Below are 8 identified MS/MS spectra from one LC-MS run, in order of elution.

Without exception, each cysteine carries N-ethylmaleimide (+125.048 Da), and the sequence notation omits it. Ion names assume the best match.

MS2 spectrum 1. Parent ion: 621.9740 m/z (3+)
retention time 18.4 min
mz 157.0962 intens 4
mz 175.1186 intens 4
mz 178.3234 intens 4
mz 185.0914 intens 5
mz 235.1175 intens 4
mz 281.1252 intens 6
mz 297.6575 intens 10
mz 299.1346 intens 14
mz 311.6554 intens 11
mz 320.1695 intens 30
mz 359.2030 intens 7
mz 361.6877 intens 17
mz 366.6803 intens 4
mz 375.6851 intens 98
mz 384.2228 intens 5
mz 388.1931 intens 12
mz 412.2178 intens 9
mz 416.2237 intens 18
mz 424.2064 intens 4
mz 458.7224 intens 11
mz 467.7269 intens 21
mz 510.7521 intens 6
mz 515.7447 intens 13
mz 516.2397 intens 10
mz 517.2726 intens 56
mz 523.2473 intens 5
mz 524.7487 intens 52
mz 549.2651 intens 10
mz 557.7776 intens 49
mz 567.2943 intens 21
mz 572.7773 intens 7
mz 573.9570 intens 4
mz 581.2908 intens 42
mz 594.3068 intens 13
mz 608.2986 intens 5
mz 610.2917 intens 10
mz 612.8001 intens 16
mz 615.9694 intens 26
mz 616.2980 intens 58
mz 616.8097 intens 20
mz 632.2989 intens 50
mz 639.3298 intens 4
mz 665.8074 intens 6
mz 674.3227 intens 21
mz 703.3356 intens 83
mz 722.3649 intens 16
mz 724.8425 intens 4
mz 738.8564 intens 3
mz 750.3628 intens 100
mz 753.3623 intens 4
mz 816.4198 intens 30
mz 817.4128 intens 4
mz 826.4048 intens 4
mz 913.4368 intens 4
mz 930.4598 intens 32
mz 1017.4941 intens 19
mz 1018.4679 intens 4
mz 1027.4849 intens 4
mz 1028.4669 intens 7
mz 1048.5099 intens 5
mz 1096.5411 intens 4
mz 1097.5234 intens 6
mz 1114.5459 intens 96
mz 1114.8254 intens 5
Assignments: 175.12: y1, 359.20: y3, 416.22: y4, 517.27: y5, 632.30: y6, 703.34: y7, 816.42: y8, 930.46: y9, 1017.49: y10, 1114.55: y11, 557.78: y11 2+, 738.86: y14 2+, 573.96: y16 3+, 388.19: b4, 311.66: b6 2+, 750.36: b7, 375.69: b7 2+, 467.73: b9 2+, 524.75: b10 2+, 581.29: b11 2+, 616.81: b12 2+, 674.32: b13 2+, 724.84: b14 2+, 753.36: b15 2+, 913.44: y9-NH3, 1096.54: y11-H2O, 1097.52: y11-NH3, 549.27: y11-NH3 2+, 612.80: y12-H2O 2+, 366.68: b7-H2O 2+, 458.72: b9-H2O 2+, 515.74: b10-H2O 2+, 516.24: b10-NH3 2+, 572.78: b11-NH3 2+, 608.30: b12-NH3 2+, 665.81: b13-NH3 2+, 722.36: a7, 615.97: precursor-H2O 3+, 616.30: precursor-NH3 3+, 157.10: internal-PS-CO, 185.09: internal-PS, 235.12: internal-PH, 281.13: internal-PSN-H2O, 299.13: internal-PSN, 412.22: internal-PSNL
Proposed peptides:
#1 GSSRPHQPSNLADTGPSR	0.99

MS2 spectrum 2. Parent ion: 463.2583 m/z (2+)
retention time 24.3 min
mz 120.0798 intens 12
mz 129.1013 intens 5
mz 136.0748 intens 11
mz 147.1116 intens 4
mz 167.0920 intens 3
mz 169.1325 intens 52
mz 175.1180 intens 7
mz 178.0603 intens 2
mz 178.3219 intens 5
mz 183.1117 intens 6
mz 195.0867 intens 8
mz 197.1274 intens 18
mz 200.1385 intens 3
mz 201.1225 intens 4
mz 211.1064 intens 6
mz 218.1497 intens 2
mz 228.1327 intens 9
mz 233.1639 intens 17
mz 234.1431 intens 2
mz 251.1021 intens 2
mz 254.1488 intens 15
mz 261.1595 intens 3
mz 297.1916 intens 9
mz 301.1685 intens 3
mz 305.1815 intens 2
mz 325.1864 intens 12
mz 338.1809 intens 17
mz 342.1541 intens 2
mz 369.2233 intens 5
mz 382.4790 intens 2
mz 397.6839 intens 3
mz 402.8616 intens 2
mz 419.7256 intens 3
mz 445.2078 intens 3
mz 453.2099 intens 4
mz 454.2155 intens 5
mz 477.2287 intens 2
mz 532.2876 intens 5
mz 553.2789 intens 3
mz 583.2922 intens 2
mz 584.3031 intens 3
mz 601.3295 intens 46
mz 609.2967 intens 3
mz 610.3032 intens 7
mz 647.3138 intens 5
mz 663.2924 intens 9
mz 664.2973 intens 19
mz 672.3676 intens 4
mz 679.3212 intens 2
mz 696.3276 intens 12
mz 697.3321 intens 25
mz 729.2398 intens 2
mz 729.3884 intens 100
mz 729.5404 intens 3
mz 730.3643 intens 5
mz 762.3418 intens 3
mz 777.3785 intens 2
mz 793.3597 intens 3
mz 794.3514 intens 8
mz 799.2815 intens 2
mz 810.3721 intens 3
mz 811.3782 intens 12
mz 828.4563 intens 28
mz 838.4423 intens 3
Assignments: 175.12: y1, 601.33: y5, 301.17: y5 2+, 672.37: y6, 729.39: y7, 828.46: y8, 197.13: b2, 254.15: b3, 325.19: b4, 584.30: y5-NH3, 169.13: a2, 297.19: a4, 183.11: internal-VT-H2O, 201.12: internal-VT, 228.13: internal-VGA
Proposed peptides:
#1 PVGAPVTER	0.99

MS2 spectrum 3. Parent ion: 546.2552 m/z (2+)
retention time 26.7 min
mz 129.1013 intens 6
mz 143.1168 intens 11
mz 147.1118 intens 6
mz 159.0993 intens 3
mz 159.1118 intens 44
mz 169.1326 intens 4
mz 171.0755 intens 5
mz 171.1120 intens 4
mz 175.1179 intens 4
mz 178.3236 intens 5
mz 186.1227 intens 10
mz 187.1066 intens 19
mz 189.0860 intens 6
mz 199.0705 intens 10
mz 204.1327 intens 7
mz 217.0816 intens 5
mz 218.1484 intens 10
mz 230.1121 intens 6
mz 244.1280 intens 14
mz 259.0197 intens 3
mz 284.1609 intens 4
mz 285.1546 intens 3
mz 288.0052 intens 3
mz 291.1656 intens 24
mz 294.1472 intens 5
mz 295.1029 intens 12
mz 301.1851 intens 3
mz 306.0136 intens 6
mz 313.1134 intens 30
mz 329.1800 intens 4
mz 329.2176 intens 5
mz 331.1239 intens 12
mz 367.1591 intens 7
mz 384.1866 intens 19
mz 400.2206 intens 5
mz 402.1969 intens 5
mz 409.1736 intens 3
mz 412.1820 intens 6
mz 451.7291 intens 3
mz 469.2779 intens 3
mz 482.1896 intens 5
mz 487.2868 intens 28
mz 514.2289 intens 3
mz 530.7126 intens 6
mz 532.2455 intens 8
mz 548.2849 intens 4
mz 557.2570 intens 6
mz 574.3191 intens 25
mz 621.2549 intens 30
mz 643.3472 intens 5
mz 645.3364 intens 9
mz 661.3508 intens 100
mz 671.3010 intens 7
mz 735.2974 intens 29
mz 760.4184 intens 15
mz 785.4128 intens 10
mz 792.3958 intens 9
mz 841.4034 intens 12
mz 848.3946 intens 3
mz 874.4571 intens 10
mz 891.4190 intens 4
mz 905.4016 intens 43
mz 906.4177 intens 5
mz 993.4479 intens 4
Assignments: 147.11: y1, 294.15: y2, 409.17: y3, 621.25: y5, 735.30: y6, 905.40: y8, 187.11: b2, 244.13: b3, 129.10: y1-H2O, 557.26: y5-CH4SO, 671.30: y6-CH4SO, 841.40: y8-CH4SO, 159.11: a2, 285.15: internal-GIN
Proposed peptides:
#1 SVGINPDDM[+15.9949]K	0.99

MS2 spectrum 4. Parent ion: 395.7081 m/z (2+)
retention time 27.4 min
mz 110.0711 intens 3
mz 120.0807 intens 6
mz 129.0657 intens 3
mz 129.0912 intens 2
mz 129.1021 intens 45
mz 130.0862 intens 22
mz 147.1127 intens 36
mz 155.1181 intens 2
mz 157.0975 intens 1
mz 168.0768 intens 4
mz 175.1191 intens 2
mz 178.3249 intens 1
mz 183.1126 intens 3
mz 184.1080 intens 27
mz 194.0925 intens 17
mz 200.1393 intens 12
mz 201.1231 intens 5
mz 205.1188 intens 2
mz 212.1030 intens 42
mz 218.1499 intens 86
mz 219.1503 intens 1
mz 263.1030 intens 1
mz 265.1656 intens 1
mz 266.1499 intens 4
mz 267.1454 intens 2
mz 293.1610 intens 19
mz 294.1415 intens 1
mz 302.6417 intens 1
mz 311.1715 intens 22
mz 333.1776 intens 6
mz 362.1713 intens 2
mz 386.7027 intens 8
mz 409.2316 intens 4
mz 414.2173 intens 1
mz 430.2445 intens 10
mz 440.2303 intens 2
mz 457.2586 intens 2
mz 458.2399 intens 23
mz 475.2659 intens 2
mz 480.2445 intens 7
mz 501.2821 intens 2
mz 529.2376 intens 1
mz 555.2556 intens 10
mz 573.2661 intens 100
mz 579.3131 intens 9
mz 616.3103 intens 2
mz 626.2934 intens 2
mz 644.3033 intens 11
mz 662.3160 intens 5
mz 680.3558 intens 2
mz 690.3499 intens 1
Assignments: 147.11: y1, 218.15: y2, 333.18: y3, 480.24: y4, 579.31: y5, 212.10: b2, 311.17: b3, 458.24: b4, 573.27: b5, 644.30: b6, 129.10: y1-H2O, 130.09: y1-NH3, 200.14: y2-H2O, 201.12: y2-NH3, 194.09: b2-H2O, 293.16: b3-H2O, 294.14: b3-NH3, 440.23: b4-H2O, 555.26: b5-H2O, 626.29: b6-H2O, 184.11: a2, 430.24: a4, 616.31: a6, 386.70: precursor-H2O 2+, 155.12: internal-T[-18.0106]V-CO, 183.11: internal-T[-18.0106]V, 263.10: internal-FD, 362.17: internal-VFD, 120.08: F immonium
Proposed peptides:
#1 QT[-18.0106]VFDAK	0.85
#2 another sequence or form	0.15

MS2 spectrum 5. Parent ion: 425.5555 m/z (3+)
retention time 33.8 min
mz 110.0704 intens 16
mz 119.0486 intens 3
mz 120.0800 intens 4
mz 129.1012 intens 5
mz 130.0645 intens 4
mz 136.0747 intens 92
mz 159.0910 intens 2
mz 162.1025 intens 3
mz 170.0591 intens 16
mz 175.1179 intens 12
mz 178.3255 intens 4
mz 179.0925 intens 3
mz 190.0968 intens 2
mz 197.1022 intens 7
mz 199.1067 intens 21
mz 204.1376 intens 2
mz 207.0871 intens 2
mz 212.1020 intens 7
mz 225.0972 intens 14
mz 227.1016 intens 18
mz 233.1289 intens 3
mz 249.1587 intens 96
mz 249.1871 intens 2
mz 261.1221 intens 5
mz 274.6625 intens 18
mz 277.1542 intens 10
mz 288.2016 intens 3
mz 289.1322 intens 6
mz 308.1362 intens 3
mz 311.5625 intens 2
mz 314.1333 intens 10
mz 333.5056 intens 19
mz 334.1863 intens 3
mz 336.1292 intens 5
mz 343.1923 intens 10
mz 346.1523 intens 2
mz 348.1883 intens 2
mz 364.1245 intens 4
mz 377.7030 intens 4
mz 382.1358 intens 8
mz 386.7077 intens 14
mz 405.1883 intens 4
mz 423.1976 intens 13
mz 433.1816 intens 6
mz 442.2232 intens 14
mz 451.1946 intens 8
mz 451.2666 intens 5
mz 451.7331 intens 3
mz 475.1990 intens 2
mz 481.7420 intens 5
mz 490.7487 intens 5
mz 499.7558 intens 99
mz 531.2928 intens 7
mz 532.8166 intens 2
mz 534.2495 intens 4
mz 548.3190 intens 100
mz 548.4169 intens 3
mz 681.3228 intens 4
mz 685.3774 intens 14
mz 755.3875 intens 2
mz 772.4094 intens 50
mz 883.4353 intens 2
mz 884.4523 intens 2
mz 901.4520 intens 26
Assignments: 175.12: y1, 288.20: y2, 451.27: y3, 548.32: y4, 274.66: y4 2+, 685.38: y5, 343.19: y5 2+, 772.41: y6, 386.71: y6 2+, 901.45: y7, 499.76: y8 2+, 333.51: y8 3+, 277.15: b2, 531.29: y4-NH3, 755.39: y6-NH3, 377.70: y6-H2O 2+, 883.44: y7-H2O, 442.22: y7-H2O 2+, 490.75: y8-H2O 2+, 249.16: a2, 197.10: internal-SH-CO, 199.11: internal-PE-CO, 207.09: internal-SH-H2O, 225.10: internal-SH, 227.10: internal-PE, 233.13: internal-PY-CO, 261.12: internal-PY, 314.13: internal-PES, 451.19: internal-PESH, 110.07: H immonium, 136.07: Y immonium
Proposed peptides:
#1 YIPESHPYIR	0.99

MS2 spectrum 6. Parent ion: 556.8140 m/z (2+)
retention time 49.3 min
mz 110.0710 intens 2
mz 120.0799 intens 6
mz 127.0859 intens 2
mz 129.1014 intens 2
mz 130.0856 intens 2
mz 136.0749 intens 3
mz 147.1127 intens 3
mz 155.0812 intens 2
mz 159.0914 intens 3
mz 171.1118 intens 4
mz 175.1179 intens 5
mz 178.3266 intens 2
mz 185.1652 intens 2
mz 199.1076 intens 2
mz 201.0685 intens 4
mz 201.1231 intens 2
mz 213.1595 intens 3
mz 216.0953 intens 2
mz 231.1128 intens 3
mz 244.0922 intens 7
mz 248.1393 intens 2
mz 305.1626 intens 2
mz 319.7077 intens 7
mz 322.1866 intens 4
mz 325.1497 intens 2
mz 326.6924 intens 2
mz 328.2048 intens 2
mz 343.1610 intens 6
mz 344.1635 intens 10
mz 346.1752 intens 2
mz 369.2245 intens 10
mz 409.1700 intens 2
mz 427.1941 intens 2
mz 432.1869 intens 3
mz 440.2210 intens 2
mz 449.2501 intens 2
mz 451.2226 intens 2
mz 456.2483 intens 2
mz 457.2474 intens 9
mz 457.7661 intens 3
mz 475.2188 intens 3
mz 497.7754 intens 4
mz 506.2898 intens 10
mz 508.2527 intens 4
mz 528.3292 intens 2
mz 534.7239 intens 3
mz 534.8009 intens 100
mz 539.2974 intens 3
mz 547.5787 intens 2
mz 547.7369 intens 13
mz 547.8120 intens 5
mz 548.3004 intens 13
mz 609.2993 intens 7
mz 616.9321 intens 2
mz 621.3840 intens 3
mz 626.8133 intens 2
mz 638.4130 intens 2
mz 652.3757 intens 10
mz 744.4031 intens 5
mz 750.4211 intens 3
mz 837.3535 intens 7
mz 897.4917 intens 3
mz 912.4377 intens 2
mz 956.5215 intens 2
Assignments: 175.12: y1, 369.22: y3, 638.41: y5, 319.71: y5 2+, 457.77: y7 2+, 506.29: y8 2+, 199.11: b2, 346.18: b3, 475.22: b4, 744.40: b6, 621.38: y5-NH3, 750.42: y6-NH3, 897.49: y7-NH3, 449.25: y7-NH3 2+, 497.78: y8-NH3 2+, 171.11: a2, 547.81: precursor-H2O 2+, 548.30: precursor-NH3 2+, 120.08: F immonium
Proposed peptides:
#1 TPFEIRPPR	0.99

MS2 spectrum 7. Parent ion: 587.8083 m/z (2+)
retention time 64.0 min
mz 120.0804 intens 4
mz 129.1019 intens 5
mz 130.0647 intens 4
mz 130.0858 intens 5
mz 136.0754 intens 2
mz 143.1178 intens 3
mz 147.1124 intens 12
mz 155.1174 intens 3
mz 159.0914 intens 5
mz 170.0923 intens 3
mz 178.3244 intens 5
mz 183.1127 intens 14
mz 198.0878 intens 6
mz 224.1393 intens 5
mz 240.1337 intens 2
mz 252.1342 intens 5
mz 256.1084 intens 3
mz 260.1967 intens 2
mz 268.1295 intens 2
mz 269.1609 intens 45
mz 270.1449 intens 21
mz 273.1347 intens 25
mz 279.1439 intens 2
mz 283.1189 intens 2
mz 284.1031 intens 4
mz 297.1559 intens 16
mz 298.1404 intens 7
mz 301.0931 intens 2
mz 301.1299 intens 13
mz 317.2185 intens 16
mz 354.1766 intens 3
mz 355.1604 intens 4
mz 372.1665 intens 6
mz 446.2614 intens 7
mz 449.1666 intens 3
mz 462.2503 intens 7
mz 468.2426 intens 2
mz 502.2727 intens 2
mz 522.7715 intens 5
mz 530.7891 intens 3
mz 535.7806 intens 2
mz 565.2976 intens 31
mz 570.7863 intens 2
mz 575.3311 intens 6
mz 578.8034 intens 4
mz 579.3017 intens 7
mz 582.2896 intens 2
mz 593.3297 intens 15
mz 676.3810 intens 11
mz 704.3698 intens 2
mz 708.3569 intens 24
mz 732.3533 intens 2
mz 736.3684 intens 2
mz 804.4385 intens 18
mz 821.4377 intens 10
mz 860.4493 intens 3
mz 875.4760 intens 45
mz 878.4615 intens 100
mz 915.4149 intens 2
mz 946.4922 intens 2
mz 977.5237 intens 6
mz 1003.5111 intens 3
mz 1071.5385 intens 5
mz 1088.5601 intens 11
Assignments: 147.11: y1, 260.20: y2, 317.22: y3, 446.26: y4, 593.33: y5, 708.36: y6, 821.44: y7, 878.46: y8, 977.52: y9, 530.79: y10 2+, 198.09: b2, 297.16: b3, 354.18: b4, 582.29: b6, 915.41: b9, 129.10: y1-H2O, 130.09: y1-NH3, 860.45: y8-H2O, 279.14: b3-H2O, 170.09: a2, 269.16: a3, 578.80: precursor-H2O 2+, 579.30: precursor-NH3 2+, 155.12: internal-T[-18.0106]V-CO, 183.11: internal-T[-18.0106]V, 240.13: internal-T[-18.0106]VG, 449.17: internal-DFEG, 120.08: F immonium
Proposed peptides:
#1 NT[-18.0106]VGLDFEGLK	0.90

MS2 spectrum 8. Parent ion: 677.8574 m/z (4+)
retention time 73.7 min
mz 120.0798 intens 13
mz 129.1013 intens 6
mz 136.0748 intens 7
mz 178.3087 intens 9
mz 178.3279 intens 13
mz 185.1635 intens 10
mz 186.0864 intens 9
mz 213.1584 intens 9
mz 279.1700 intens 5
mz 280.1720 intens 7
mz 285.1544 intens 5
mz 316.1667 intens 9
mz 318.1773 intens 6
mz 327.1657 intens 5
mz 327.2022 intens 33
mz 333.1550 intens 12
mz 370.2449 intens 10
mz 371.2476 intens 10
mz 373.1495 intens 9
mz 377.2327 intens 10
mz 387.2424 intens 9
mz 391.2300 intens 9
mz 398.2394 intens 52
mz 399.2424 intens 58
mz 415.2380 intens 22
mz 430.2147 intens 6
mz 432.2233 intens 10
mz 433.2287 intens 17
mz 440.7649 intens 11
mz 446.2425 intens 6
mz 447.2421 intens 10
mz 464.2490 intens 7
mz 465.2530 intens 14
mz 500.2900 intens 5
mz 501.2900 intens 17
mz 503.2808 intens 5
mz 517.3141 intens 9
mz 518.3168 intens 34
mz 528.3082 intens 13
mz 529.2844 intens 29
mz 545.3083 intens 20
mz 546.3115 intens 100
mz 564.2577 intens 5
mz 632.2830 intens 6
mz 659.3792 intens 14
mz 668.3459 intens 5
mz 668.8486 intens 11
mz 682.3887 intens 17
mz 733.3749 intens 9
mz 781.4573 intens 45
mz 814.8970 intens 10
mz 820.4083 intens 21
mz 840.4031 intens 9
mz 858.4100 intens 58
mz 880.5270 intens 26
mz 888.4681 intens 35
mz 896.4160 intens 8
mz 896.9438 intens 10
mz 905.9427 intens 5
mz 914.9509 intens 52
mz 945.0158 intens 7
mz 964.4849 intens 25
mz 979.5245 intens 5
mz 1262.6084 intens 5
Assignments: 503.28: y4, 733.37: y6, 820.41: y7, 1262.61: y11, 814.90: y14 2+, 858.41: y15 2+, 914.95: y16 2+, 964.48: y17 2+, 682.39: b6, 781.46: b7, 391.23: b7 2+, 880.53: b8, 440.76: b8 2+, 888.47: b16 2+, 945.02: b17 2+, 129.10: y1-H2O, 370.24: y3-H2O, 905.94: y16-H2O 2+, 979.52: b18-H2O 2+
Proposed peptides:
#1 PLRVDTVVISTQHAEEISTEDLQK	0.90

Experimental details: Species in the dataset: Yarrowia lipolytica and Rhodotorula toruloides. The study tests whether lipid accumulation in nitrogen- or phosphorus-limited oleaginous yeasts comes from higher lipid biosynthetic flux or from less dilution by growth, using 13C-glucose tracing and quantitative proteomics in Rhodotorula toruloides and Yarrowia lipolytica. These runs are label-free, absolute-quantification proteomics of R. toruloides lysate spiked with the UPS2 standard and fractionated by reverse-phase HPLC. The sample: strain: IFO0880; material: cells; method: label-free data-dependent acquisition, Orbitrap Fusion Lumos. Enzymatic digestion was performed using trypsin. Tandem mass spectra were obtained by HCD.